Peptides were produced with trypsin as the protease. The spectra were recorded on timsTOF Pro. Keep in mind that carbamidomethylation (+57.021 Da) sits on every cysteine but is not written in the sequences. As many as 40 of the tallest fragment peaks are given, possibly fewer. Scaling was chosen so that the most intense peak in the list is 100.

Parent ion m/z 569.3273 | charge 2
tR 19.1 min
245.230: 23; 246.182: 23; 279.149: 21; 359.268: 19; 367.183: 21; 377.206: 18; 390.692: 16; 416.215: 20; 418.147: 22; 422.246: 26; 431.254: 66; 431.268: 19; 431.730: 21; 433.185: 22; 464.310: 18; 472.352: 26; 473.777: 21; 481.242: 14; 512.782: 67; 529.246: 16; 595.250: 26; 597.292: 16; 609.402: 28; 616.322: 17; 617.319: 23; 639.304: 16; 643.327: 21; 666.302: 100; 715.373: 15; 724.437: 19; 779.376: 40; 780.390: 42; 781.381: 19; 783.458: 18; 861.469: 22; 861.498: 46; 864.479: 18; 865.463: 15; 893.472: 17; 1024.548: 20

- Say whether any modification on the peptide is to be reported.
  The answer is no.

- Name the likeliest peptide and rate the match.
  * LYHDHLLVK (confidence 0.99)

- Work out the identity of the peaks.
  246.182 y2 | 359.268 y3 | 422.246 y7-H2O^2 | 431.254 y7^2 | 472.352 y4 | 512.782 y8^2 | 529.246 b4 | 609.402 y5 | 666.302 b5 | 724.437 y6 | 779.376 b6 | 861.498 y7 | 1024.548 y8

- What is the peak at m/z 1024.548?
  The peak at m/z 1024.548 is the ion y8, which here means the last 8 residues (YHDHLLVK), charge 1+.